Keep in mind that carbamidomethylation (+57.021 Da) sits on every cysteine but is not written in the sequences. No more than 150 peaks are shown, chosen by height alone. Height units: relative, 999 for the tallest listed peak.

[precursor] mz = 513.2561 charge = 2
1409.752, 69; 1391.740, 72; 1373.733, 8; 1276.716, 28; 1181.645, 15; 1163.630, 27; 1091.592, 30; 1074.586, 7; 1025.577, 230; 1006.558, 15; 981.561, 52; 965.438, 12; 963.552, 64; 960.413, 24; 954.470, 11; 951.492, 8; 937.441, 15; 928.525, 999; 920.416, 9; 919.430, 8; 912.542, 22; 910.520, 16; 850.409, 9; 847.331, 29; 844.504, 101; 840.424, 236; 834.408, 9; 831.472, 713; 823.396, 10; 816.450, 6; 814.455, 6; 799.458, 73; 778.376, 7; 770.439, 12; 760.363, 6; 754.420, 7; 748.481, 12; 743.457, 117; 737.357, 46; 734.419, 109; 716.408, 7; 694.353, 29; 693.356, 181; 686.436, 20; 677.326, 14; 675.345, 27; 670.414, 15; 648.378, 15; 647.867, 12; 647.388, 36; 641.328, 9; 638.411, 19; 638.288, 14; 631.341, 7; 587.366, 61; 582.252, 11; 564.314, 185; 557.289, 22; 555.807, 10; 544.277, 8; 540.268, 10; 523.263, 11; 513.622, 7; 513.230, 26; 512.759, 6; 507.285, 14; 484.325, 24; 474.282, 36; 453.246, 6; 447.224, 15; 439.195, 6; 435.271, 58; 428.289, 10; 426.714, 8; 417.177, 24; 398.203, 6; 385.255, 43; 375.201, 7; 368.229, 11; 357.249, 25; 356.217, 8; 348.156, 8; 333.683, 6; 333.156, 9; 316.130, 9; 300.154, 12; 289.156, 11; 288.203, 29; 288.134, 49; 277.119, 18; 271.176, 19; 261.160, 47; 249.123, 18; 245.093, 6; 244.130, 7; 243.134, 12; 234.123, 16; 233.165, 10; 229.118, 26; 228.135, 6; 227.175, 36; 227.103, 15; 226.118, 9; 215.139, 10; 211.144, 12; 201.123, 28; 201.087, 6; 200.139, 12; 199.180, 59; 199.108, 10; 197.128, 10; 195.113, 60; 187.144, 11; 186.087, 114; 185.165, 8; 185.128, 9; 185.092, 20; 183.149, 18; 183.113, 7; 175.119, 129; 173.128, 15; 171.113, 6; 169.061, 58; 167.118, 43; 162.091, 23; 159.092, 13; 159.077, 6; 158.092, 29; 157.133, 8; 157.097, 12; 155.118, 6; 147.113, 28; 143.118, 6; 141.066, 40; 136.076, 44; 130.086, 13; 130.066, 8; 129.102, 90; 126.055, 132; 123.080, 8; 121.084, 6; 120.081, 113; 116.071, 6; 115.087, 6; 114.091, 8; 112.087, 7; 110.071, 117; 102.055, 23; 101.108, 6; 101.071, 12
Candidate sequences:
* ANFEEFIR (99%)
Mods: none
Share of listed intensity explained: 21%
Bonds covered: 7 of 7
Precursor neutral mass: 1024.498 Da
Labelled peaks: imm E 102.055 | imm R-NH3 112.087 | imm F 120.081 | imm F 13C 121.084 | a2 158.092 | b2-NH3 169.061 | y1 175.119 | b2 186.087 | y2-NH3 271.176 | y2 288.203 | b3-NH3 316.130 | b3 333.156 | y3 435.271 | y4 564.314 | y5-H2O 675.345 | y5 693.356 | y5 13C 694.353 | y6-NH3 823.396 | y6 840.424 | y7-NH3 937.441 | y7 954.470

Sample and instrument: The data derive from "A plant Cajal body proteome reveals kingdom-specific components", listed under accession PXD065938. Sample from Nicotiana benthamiana. Conditions of this sample: material: leaf nuclear fractions and isolated Cajal bodies; extract: fluorescence-activated sorted nuclei and particles, crosslink reversed; method: label-free, Orbitrap Exploris 480, top20 HCD; pooled peak list. The peptides come from proteins digested with trypsin. The software merged each recognised isotope cluster into one peak at charge 1.